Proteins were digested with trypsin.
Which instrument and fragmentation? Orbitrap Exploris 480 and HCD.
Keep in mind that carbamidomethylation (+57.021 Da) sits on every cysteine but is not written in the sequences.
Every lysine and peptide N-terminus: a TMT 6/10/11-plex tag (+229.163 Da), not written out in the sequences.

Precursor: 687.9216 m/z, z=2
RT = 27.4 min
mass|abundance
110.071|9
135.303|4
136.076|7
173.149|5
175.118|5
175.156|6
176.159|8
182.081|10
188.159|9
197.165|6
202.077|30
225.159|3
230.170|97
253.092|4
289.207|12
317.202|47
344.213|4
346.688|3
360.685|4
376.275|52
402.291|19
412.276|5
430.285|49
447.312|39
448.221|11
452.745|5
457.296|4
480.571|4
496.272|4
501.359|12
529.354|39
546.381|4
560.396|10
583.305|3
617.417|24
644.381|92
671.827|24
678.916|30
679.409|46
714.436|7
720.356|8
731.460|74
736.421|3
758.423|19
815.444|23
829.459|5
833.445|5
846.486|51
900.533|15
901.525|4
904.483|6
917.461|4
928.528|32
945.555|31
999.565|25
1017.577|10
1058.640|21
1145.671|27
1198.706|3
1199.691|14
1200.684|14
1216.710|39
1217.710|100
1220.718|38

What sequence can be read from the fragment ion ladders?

Precursor at m/z 687.9216 and 2+, hence neutral mass 1373.829 Da.

y series read C-terminus first; origin at water plus a proton (19.018):
y1 376.275: +357.257 = K(+229.16)
y2 447.312: +71.037 = A
y3 560.396: +113.084 = L/I
y4 617.417: +57.021 = G
y5 731.460: +114.043 = N
y6 846.486: +115.026 = D
y7 945.555: +99.069 = V
y8 1058.640: +113.085 = L/I
From: last y ion; to: whole peptide (MH+); difference: 316.20 = S with the terminal +229.16

b series from the N-terminal end, starting value H+ (1.007):
b1 317.202: +316.195 = S with the terminal +229.16
b2 430.285: +113.083 = L/I
b3 529.354: +99.069 = V
b4 644.381: +115.027 = D
b5 758.423: +114.042 = N
b6 815.444: +57.021 = G
b7 928.528: +113.084 = L/I
b8 999.565: +71.037 = A
Gap between the last b ion and the whole peptide (MH+, less water): 357.26 = K(+229.16)

The peptide matched here is SLVDNGLAK; its mass is calculated as 1373.828 Da. The mass differences alone cannot distinguish L from I.

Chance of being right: 99%
Ions assigned: [(230.17, "tag ion"), (644.38, "b(4)+"), (731.46, "y(5)+"), (376.28, "y(1)+"), (846.49, "y(6)+"), (430.29, "b(2)+"), (317.20, "b(1)+"), (679.41, "parent-NH3++"), (447.31, "y(2)+"), (529.35, "b(3)+"), (928.53, "b(7)+"), (945.56, "y(7)+"), (678.92, "parent-H2O++"), (999.57, "b(8)+"), (617.42, "y(4)+"), (815.44, "b(6)+"), (1058.64, "y(8)+"), (758.42, "b(5)+"), (402.29, "a(2)+"), (900.53, "a(7)+"), (289.21, "a(1)+"), (501.36, "a(3)+"), (560.40, "y(3)+"), (714.44, "y(5)-NH3+"), (412.28, "b(2)-H2O+"), (829.46, "y(6)-NH3+")]